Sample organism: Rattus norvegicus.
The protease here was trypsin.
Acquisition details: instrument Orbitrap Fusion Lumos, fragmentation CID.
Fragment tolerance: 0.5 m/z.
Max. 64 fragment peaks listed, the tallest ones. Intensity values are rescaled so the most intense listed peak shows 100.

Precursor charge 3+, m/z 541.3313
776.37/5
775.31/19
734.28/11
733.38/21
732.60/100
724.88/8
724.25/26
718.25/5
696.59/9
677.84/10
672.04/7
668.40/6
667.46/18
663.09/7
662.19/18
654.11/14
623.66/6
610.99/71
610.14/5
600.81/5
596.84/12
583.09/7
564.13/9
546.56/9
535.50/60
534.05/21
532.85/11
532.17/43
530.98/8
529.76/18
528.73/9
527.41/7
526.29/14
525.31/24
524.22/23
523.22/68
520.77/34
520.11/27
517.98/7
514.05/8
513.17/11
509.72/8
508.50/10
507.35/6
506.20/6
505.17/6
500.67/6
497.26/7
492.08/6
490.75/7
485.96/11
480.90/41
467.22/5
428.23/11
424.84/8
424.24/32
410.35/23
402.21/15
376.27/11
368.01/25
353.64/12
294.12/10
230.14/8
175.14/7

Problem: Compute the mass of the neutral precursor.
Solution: 1620.972 Da, calculated as (m/z − 1.00728) × 3.

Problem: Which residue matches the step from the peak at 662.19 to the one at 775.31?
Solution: Here the gap is 113.12, a match for leucine or isoleucine (L/I) with its residue mass of 113.08.

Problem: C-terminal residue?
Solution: It is arginine (R).

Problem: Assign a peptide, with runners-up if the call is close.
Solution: (+229.16)-K(+229.16)FILMEINR (99%)

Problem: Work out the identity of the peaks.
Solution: 610.99 -> b6++ | 535.50 -> precursor-H2O+++ | 480.90 -> b4++ | 424.24 -> b3++ | 724.25 -> b8++ | 368.01 -> b2++ | 775.31 -> y6 | 667.46 -> b7++ | 662.19 -> y5 | 402.21 -> y3 | 294.12 -> b1++ | 546.56 -> b5++ | 663.09 -> y5 M+1 | 175.14 -> y1 | 776.37 -> y6 M+1